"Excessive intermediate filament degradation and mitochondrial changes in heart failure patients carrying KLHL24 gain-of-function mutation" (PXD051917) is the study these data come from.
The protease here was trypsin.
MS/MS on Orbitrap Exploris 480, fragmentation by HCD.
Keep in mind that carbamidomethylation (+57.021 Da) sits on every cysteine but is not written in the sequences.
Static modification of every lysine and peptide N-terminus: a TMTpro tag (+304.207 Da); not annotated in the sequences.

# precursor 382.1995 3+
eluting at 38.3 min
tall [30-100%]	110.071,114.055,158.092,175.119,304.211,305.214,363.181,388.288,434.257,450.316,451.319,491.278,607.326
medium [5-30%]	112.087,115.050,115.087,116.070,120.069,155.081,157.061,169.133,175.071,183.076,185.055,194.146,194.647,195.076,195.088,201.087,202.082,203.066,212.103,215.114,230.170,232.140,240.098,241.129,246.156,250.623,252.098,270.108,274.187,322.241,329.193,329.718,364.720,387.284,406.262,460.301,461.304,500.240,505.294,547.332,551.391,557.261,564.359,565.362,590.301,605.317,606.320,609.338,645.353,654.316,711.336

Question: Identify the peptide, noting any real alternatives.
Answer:
1. EGPGHMGR | 99%

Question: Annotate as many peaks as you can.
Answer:
m/z 175.119: y1
m/z 110.071: imm. H
m/z 305.214: intact tag
m/z 491.278: b2
m/z 434.257: b1
m/z 363.181: y3
m/z 158.092: y1-NH3
m/z 557.261: y5
m/z 250.623: y4 2+
m/z 112.087: imm. R-NH3
m/z 232.140: y2
m/z 711.336: y7
m/z 645.353: b4
m/z 406.262: a1
m/z 500.240: y4
m/z 654.316: y6
m/z 215.114: y2-NH3
m/z 212.103: internal-GPG

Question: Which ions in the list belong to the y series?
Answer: y1, y2, y3, y4, y5, y6 and y7.